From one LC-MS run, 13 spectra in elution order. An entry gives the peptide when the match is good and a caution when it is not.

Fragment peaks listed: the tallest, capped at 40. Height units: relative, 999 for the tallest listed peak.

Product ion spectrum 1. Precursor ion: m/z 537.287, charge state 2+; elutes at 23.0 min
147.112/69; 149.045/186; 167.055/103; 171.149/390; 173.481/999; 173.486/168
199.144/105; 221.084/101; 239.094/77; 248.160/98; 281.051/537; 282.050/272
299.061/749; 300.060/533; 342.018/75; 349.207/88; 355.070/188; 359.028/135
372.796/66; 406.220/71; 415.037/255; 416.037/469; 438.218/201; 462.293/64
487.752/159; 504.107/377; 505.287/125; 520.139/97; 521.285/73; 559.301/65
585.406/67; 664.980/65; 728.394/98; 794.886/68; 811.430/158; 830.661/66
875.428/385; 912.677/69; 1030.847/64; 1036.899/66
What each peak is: 147.112 y1 +K | 248.160 y2 +T | 349.207 y3 +T | 462.293 y4 +I | 728.394 y6 +EH | 875.428 y7 +M[+15.9949] | 438.218 y7++ | 487.752 y8++ +V | 199.144 b2 +VV | 811.430 y7-CH4SO | 406.220 y7-CH4SO++ | 171.149 a2 | 505.287 parent-CH4SO++
Possible peptides: {"VVM[+15.9949]EHITTK": "99%"}

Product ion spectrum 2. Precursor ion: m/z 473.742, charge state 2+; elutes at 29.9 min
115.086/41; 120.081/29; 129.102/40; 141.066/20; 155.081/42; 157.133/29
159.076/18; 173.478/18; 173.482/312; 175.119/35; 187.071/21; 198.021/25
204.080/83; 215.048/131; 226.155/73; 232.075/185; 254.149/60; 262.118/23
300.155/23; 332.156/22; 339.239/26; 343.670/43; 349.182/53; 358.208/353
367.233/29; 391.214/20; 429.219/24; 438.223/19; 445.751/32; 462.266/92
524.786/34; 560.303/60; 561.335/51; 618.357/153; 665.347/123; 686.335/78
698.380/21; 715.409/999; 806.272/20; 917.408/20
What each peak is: 175.119 y1 +R | 349.182 y3 +SS | 462.266 y4 +I | 561.335 y5 +V | 618.357 y6 +G | 715.409 y7 +P | 358.208 y7++ | 438.223 y8++ +C[+57.0215] | 232.075 b2 +AC[+57.0215] | 332.156 y3-NH3 | 698.380 y7-NH3 | 429.219 y8-H2O++ | 204.080 a2 | 155.081 PG internal | 254.149 PGV internal | 367.233 PGVI internal
Possible peptides: {"AC[+57.0215]PGVISSR": "99%"}

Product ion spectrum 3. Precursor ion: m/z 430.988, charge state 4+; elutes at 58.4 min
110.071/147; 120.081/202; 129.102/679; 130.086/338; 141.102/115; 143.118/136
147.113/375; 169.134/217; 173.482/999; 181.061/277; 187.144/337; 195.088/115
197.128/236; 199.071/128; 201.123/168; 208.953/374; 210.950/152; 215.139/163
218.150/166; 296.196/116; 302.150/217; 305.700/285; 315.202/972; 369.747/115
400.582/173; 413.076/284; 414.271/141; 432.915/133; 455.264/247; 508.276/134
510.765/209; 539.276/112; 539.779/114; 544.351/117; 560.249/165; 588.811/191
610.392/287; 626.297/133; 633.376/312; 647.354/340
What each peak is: 147.113 y1 +K | 218.150 y2 +A | 315.202 y3 +P | 414.271 y4 +V | 610.392 y6 +PV | 305.700 y6++ | 369.747 y7++ +K | 544.351 y10++ +HVI | 455.264 y12+++ +M[+15.9949]E | 129.102 y1-H2O | 130.086 y1-NH3 | 201.123 y2-NH3 | 296.196 PVV internal | 110.071 imm(H)
Possible peptides: {"EDLM[+15.9949]EHVIKPVVPAK": "99%"}

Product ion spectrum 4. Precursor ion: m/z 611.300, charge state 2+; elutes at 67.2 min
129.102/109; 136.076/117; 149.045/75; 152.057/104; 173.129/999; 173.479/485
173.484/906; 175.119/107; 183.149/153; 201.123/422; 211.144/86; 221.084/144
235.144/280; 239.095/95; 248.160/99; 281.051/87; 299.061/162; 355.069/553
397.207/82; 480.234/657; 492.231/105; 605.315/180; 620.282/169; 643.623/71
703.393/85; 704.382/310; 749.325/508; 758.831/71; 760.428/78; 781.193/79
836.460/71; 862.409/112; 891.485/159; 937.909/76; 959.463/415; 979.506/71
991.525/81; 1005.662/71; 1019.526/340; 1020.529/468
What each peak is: 175.119 y1 +R | 620.282 y5 | 749.325 y6 +E | 862.409 y7 +L | 959.463 y8 +P | 480.234 y8++ | 235.144 a2 | 136.076 imm(Y)
Possible peptides: {"YVPLEAMQDR": "99%"}
Looks chimeric with: TVESVVLDETK (2+), giving 201.123 b2 | 248.160 y2 | 492.231 y4 | 605.315 y5 | 704.382 y6 | 1019.526 y9

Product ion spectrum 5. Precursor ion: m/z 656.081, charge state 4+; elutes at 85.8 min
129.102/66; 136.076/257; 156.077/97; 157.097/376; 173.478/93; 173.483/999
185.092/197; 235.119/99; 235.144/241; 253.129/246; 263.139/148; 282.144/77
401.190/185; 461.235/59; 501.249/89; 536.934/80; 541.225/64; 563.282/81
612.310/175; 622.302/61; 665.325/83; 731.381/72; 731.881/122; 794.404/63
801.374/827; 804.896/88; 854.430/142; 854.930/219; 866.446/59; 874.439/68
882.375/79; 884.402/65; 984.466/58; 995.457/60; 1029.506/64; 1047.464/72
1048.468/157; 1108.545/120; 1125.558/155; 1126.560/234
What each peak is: 461.235 y5 | 801.374 y9 | 401.190 y9++ | 665.325 b6 | 882.375 b8 +GC[+57.0215] | 995.457 b9 +L | 1108.545 b10 +L | 731.381 b13++ +KPQ | 804.896 b14++ +M[+15.9949] | 536.934 b14+++ | 854.430 b15++ +V | 129.102 y1-H2O | 874.439 parent+++ | 501.249 KPQM[+15.9949] internal | 541.225 PGADAE internal | 731.881 b13++ 13C | 854.930 b15++ 13C
Possible peptides: {"HGVELEGC[+57.0215]LLKPQM[+15.9949]VIPGADAEGGK": "90%"}

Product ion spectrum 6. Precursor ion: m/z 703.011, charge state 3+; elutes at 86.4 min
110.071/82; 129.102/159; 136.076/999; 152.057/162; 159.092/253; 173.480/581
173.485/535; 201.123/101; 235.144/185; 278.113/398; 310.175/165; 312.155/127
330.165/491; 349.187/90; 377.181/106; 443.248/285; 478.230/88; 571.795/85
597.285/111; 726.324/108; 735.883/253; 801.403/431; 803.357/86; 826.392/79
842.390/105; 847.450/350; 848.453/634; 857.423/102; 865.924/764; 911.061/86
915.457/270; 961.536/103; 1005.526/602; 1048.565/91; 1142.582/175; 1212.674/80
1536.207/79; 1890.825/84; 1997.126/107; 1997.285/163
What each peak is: 310.175 y2 +YK | 1005.526 y9 | 1142.582 y10 +H | 571.795 y10++ | 735.883 y13++ +TNI | 801.403 y14++ +M | 865.924 y15++ +E | 915.457 y16++ +V | 278.113 b3 +GGY | 377.181 b4 +V | 129.102 y1-H2O | 349.187 a4 | 597.285 PGAIEE internal | 110.071 imm(H) | 136.076 imm(Y)
Possible peptides: {"GGYVEMTNIHPGAIEEVYK": "90%"}

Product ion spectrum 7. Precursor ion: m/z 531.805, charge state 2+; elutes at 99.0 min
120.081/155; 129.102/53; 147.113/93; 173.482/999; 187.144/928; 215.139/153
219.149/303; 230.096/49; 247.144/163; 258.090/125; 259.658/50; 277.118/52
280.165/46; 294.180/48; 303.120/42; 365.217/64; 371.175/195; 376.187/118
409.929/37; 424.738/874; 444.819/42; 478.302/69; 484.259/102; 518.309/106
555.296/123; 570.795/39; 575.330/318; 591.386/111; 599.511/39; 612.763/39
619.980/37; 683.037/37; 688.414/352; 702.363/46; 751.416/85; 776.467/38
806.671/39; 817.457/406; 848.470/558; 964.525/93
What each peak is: 147.113 y1 +K | 294.180 y2 +F | 365.217 y3 +A | 478.302 y4 +I | 591.386 y5 +L | 751.416 y6 +C[+57.0215] | 848.470 y7 +P | 424.738 y7++ | 215.139 b2 +TL | 129.102 y1-H2O | 187.144 a2 | 230.096 PC[+57.0215]-CO internal | 258.090 PC[+57.0215] internal | 371.175 LPC[+57.0215] internal | 484.259 LPC[+57.0215]L internal | 555.296 PC[+57.0215]LIA internal | 702.363 PC[+57.0215]LIAF internal | 120.081 imm(F)
Possible peptides: {"TLPC[+57.0215]LIAFK": "99%"}
Looks chimeric with: VFEIGPVFR (2+), giving 247.144 b2 | 376.187 b3 | 518.309 y4 | 575.330 y5 | 688.414 y6 | 817.457 y7 | 964.525 y8

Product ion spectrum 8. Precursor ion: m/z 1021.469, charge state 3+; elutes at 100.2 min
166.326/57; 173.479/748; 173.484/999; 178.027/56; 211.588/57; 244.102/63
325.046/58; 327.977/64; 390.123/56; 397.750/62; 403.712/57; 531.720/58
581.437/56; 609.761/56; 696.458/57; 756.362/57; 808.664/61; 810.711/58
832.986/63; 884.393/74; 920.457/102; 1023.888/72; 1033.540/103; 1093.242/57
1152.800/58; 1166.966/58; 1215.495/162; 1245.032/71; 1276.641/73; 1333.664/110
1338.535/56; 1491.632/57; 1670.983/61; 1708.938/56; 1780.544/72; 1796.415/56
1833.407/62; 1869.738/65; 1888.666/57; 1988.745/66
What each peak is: 920.457 y8 | 1033.540 y9 +L | 1276.641 y11 +GW | 1333.664 y12 +G | 884.393 b8 | 1215.495 b11 +DTD
Possible peptides: {"DGC[+57.0215]TLHVTDTDPTSASAGGWLEDTSLVEK": "60%", "something unlisted": "40%"}

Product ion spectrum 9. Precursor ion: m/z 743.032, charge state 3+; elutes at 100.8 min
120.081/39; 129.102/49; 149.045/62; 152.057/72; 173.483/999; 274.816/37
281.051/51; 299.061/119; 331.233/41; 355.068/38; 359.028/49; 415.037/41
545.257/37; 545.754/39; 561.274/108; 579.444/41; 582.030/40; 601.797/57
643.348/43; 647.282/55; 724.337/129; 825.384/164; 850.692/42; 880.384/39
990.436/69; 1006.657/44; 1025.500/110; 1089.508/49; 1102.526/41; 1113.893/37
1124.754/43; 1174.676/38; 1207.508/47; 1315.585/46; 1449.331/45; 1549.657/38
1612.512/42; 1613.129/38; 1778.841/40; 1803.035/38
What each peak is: 561.274 y5 | 724.337 y6 +Y | 825.384 y7 +T | 1025.500 y9 +SL | 990.436 b10 | 1089.508 b11 +V | 120.081 imm(F)
Possible peptides: {"FGPLM[+15.9949]NEGGAVISLTYNASNR": "90%"}

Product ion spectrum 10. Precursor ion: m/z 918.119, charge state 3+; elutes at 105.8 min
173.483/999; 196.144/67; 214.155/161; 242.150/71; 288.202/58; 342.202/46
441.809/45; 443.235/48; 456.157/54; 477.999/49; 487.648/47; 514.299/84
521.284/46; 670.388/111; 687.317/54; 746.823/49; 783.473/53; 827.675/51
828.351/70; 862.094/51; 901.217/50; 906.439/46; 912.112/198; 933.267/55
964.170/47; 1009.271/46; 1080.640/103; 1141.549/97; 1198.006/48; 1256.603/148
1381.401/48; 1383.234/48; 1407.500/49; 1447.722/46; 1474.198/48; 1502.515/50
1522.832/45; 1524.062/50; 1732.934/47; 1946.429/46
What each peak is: 288.202 y2 +LR | 514.299 y4 +PE | 670.388 y6 +GV | 783.473 y7 +L | 1080.640 y10 +PSL | 1141.549 y19++ | 242.150 b2 +QI | 687.317 b7-H2O | 214.155 a2 | 912.112 parent-H2O+++
Possible peptides: {"QIASASM[+15.9949]YDFHNQYPSLLGVPELR": "90%"}

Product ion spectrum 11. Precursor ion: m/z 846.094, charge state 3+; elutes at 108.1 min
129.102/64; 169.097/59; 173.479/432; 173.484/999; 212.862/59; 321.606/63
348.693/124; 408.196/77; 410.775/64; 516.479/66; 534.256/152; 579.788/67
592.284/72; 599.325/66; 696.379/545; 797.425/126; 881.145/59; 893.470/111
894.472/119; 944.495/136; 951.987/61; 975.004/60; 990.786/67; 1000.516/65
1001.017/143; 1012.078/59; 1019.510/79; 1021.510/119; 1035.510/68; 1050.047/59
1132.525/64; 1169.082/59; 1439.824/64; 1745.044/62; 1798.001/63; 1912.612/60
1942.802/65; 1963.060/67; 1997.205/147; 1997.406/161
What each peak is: 1021.510 y9 | 579.788 y10++ +H | 1019.510 y18++ | 1169.082 y21++ +ALD
Possible peptides: {"AQALDKLEGFASFHGPDFYGLPR": "60%", "something unlisted": "40%"}
Looks chimeric with: ATDFVVDGPGKLEM[+15.9949]IFTPAAGGAPR (3+), giving 534.256 b5 | 599.325 y7 | 696.379 y8 | 797.425 y9 | 944.495 y10

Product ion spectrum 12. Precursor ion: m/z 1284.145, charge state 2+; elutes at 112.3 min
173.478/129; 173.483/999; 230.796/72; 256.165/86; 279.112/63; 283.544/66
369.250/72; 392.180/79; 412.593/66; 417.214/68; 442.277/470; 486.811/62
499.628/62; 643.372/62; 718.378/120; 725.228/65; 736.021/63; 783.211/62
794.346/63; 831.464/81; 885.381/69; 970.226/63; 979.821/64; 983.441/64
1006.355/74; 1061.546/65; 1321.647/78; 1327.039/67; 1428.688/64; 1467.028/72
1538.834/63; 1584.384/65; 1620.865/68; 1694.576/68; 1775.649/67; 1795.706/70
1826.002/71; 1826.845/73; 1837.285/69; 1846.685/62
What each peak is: 442.277 y4 | 1321.647 y12 | 256.165 b3 +AAI | 369.250 b4 +L | 718.378 b7 +YDA | 831.464 b8 +I | 392.180 LYD internal
Possible peptides: {"AAILYDAIAESQGFYNSPVDPAVR": "90%"}

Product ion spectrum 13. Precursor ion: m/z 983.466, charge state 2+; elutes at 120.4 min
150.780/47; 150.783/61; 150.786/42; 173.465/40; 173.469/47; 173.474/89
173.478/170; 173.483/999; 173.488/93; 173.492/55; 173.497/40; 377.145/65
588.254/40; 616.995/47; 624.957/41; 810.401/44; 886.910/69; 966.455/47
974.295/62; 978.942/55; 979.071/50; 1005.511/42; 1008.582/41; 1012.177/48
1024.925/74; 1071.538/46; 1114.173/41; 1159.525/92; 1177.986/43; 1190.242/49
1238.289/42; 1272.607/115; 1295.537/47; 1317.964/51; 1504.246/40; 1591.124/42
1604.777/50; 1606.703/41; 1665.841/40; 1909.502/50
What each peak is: 810.401 y6 | 1159.525 y9 +GEY | 1272.607 y10 +L
Possible peptides: {"AFFNDVLGEYEEYITR": "60%", "something unlisted": "40%"}

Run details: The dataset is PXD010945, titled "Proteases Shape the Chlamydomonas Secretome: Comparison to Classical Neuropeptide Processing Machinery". The sample was sourced from Chlamydomonas reinhardtii. The sample: material: soluble secretome of mating gametes; extract: SDS-PAGE gel slice, tryptic digest. Proteolysis: trypsin. Instrument and fragmentation method: Orbitrap Fusion, HCD.